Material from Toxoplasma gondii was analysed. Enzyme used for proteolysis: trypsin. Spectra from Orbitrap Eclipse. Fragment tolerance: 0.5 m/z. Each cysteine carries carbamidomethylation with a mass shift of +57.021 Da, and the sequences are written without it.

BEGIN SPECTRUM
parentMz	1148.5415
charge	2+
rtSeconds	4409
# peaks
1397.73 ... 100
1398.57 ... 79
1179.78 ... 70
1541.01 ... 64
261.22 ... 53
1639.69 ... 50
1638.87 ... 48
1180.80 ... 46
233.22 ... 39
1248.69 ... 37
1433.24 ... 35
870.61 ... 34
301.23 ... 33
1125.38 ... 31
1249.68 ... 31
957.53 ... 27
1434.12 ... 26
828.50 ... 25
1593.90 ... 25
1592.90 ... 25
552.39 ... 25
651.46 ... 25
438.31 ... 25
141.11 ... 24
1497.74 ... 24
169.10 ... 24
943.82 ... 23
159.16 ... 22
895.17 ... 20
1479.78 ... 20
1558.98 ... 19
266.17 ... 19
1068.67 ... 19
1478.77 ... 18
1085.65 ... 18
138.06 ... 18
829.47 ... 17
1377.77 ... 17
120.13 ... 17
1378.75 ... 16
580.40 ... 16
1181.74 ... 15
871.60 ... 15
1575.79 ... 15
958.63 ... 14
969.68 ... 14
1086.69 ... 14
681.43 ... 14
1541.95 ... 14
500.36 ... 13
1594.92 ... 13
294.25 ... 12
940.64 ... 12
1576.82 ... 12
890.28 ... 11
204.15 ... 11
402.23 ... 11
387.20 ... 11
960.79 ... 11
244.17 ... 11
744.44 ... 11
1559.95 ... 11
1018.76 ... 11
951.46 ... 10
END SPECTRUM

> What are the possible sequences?
1. IFVGTWNTEYQEFENHGPK, 0.99

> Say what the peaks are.
- b2+, 261.22
- a2+, 233.22
- y10+, 1248.69
- y3+, 301.23
- y10+ 13C, 1249.68
- y8+, 957.53
- y7+, 828.50
- y13+ 13C, 1593.90
- y13+, 1592.90
- y5+, 552.39
- y4+, 438.31
- Imm-W, 159.16
- y12+ 13C, 1479.78
- y12+, 1478.77
- y9+, 1085.65
- y7+ 13C, 829.47
- y11+, 1377.77
- Imm-F, 120.13
- y11+ 13C, 1378.75
- y13-NH3+, 1575.79
- y8+ 13C, 958.63
- y9+ 13C, 1086.69
- y6+, 681.43
- b5-H2O+, 500.36
- y15++, 940.64
- y13-NH3+ 13C, 1576.82
- y2+, 244.17
- y17++, 1018.76

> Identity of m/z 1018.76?
For m/z 1018.76, the assignment is y17++: the last 17 residues (VGTWNTEYQEFENHGPK), charge 2+.